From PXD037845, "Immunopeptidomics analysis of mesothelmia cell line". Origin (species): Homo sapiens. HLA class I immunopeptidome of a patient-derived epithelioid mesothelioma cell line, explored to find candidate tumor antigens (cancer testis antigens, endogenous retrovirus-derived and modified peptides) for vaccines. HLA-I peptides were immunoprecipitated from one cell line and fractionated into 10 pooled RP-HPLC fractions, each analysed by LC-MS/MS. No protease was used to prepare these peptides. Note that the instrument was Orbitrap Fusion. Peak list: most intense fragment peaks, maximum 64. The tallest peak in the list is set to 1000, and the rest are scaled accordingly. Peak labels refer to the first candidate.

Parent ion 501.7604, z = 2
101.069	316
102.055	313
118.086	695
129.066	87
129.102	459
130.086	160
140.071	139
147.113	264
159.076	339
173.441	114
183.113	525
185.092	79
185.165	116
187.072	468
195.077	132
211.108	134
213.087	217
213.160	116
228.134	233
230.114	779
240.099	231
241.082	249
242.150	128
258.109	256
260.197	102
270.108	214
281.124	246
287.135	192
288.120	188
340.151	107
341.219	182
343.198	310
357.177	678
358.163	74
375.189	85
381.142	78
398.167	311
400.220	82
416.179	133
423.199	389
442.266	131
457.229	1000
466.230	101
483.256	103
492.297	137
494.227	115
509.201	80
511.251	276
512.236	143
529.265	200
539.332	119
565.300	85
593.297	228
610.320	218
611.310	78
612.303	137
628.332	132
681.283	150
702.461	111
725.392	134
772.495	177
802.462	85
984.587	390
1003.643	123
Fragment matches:
118.086 y1
375.189 y3
187.072 b2
288.120 b3
416.179 b4
529.265 b5
628.332 b6
357.177 y3-H2O
358.163 y3-NH3
457.229 y4-NH3
270.108 b3-H2O
398.167 b4-H2O
511.251 b5-H2O
512.236 b5-NH3
610.320 b6-H2O
611.310 b6-NH3
159.076 a2
341.219 QLV internal
343.198 TQL internal
442.266 TQLV internal
102.055 immonium E
Peptide call: GETQLVQEV, probability 99%
Modified residues: none; Precursor mass error: +3.3 ppm; Matched intensity: 43%; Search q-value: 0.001; Protein: Probable RNA-binding protein 19 (RBM19, Q9Y4C8); Observed mass: 1001.506 Da